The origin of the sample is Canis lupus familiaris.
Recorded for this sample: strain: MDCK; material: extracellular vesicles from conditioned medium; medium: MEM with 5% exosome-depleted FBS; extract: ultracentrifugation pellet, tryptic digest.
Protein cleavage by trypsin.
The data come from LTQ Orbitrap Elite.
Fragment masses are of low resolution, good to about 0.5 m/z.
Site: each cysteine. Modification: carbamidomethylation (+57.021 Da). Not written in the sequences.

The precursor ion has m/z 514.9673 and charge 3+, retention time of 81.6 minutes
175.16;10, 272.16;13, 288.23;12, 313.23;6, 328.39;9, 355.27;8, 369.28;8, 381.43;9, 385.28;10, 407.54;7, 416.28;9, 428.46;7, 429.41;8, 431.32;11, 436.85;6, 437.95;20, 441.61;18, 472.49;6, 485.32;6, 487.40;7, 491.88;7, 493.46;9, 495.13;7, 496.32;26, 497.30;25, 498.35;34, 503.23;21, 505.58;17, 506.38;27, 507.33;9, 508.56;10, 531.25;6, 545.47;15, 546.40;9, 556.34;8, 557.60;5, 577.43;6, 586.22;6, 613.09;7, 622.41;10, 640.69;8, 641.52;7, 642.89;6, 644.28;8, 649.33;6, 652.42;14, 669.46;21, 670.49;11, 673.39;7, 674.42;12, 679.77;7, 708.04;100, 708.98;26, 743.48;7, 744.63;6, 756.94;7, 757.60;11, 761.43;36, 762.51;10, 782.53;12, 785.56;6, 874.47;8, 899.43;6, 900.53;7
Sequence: KGDAIALLSEEKIR
Estimated probability: 99%
Alternative assignments: n/a
Modifications: none; Calculated mass: 1541.8777 Da; Share of listed intensity explained: 41%
Ions assigned: 175.16 -> y1, 288.23 -> y2, 416.28 -> y3, 545.47 -> y4, 674.42 -> y5, 761.43 -> y6, 381.43 -> y6 2+, 874.47 -> y7, 437.95 -> y7 2+, 708.04 -> y13 2+, 485.32 -> b5, 556.34 -> b6, 669.46 -> b7, 782.53 -> b8, 743.48 -> y6-H2O, 577.43 -> y10-H2O 2+, 652.42 -> b7-NH3, 670.49 -> b7 isotope, 762.51 -> y6 isotope